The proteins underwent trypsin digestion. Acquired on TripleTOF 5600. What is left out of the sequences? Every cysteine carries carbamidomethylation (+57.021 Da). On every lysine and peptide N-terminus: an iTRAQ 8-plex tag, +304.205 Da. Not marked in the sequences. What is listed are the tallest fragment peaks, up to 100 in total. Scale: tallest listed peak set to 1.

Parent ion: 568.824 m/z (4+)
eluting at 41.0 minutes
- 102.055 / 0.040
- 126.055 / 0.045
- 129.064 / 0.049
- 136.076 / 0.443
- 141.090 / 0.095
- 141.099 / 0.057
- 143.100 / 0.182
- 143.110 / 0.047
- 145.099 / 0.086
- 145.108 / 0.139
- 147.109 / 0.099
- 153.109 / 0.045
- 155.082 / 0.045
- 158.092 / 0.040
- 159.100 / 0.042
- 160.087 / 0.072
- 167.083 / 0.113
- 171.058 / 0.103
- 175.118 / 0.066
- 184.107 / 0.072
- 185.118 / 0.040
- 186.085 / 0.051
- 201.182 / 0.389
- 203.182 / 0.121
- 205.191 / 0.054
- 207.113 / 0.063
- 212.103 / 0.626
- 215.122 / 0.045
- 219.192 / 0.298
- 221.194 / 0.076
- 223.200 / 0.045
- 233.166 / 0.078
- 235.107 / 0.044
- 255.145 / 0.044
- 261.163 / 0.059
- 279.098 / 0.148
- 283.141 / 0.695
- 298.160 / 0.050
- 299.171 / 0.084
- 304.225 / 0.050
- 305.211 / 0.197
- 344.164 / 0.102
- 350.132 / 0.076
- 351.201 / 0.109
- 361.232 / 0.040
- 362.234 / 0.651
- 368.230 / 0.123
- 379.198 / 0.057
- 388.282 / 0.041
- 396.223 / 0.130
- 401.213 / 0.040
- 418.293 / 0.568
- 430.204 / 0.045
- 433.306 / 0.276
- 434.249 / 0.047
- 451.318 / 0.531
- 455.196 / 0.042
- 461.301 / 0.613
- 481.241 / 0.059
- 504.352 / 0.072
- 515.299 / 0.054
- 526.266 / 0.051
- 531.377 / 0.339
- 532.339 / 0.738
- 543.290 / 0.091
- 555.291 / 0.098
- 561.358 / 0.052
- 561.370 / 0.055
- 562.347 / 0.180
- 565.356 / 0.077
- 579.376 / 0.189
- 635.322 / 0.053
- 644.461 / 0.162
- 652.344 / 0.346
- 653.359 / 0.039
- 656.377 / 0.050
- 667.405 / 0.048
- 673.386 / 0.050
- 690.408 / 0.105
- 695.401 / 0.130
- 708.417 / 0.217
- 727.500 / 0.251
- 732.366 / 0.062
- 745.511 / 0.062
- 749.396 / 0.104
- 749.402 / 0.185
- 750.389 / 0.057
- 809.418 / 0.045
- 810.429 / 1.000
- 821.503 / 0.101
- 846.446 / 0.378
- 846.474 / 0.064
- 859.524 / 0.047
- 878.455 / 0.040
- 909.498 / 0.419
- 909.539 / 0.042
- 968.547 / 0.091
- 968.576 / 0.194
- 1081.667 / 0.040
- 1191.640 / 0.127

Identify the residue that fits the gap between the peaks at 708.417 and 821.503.
Here the gap is 113.086, a match for leucine or isoleucine (L/I) with its residue mass of 113.084.

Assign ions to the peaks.
451.318	y1 +K
579.376	y2 +Q
708.417	y3 +E
821.503	y4 +L
968.576	y5 +F
362.234	b1 +G
461.301	b2 +V
532.339	b3 +A
695.401	b4 +Y
810.429	b5 +D
909.498	b6 +V
1191.640	b9 +PNA
561.370	y2-H2O
562.347	y2-NH3
690.408	y3-H2O
673.386	y9-H2O²⁺
433.306	a2
667.405	a4
283.141	internal PNA
299.171	internal NAI
350.132	internal AYD
396.223	internal PNAI
543.290	internal PNAIF
656.377	internal PNAIFL
102.055	immonium E
136.076	immonium Y
305.211	tag ion

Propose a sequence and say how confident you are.
GVAYDVPNAIFLEQK, secure, 99%

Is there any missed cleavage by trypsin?
No missed sites.